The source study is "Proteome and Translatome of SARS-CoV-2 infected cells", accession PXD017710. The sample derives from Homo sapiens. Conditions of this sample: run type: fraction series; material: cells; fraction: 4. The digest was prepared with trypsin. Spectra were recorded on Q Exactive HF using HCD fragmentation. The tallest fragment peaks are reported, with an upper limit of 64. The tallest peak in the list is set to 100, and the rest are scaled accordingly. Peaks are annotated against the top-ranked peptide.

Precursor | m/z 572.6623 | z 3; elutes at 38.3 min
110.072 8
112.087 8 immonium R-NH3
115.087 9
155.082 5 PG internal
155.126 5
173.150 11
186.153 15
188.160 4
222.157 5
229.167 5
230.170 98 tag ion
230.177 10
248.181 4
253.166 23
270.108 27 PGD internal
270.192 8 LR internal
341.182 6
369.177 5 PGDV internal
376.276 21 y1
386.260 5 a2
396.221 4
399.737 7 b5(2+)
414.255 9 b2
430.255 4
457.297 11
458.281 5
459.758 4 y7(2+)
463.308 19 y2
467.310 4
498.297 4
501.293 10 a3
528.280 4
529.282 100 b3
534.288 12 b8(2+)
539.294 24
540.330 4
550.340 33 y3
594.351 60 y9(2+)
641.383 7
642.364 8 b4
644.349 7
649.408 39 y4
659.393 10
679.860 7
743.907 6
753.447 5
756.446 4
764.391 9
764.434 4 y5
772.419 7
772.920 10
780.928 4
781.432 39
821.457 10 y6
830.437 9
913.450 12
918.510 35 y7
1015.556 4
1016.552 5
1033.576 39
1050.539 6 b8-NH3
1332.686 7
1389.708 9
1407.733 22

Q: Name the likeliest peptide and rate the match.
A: [TMT6plex]-PSDLRPGDVSSK[TMT6plex] [high, 99%]

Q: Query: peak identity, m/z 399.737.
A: Identity of m/z 399.737: b5(2+) - the first 5 residues (PSDLR), charge 2+.

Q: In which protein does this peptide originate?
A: Caldesmon (CALD1, Q05682), residues 764 to 775.